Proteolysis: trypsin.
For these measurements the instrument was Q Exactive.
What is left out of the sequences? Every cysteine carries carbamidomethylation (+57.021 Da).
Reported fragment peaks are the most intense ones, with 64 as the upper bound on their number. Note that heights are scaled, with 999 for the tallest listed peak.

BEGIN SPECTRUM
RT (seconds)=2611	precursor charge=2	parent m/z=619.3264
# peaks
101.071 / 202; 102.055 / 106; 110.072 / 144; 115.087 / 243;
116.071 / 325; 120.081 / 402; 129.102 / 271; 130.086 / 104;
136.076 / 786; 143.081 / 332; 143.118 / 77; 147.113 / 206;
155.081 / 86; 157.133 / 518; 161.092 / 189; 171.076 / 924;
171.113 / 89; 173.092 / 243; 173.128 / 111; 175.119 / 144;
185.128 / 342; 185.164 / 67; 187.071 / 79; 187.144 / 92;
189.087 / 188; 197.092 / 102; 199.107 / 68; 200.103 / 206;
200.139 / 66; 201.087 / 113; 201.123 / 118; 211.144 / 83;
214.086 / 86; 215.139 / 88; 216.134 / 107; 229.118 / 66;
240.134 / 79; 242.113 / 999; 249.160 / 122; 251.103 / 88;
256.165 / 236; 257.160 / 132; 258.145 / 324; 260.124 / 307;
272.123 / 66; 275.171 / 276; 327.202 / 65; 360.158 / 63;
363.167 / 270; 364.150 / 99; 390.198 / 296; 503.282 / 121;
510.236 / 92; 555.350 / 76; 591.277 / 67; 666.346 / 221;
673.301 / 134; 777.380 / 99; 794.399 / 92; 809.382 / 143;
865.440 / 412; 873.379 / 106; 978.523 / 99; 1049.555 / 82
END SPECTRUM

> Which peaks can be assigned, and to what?
- y1 +K, 147.113
- y2 +Q, 275.171
- y3 +D, 390.198
- y4 +L, 503.282
- y5 +Y, 666.346
- y6 +Q, 794.399
- y7 +A, 865.440
- y8 +I, 978.523
- y9 +A, 1049.555
- b2 +ST, 189.087
- b3 +A, 260.124
- y1-H2O, 129.102
- y1-NH3, 130.086
- y2-H2O, 257.160
- y2-NH3, 258.145
- y6-NH3, 777.380
- b2-H2O, 171.076
- b3-H2O, 242.113
- a2, 161.092
- TA-H2O internal, 155.081
- AI-CO internal, 157.133
- TA internal, 173.092
- AI internal, 185.128
- AQ internal, 200.103
- LD-CO internal, 201.123
- LD internal, 229.118
- AIA internal, 256.165
- AQY internal, 363.167
- Q immonium, 101.071
- Y immonium, 136.076

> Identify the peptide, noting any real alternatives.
{"STAIAQYLDQK": "99%"}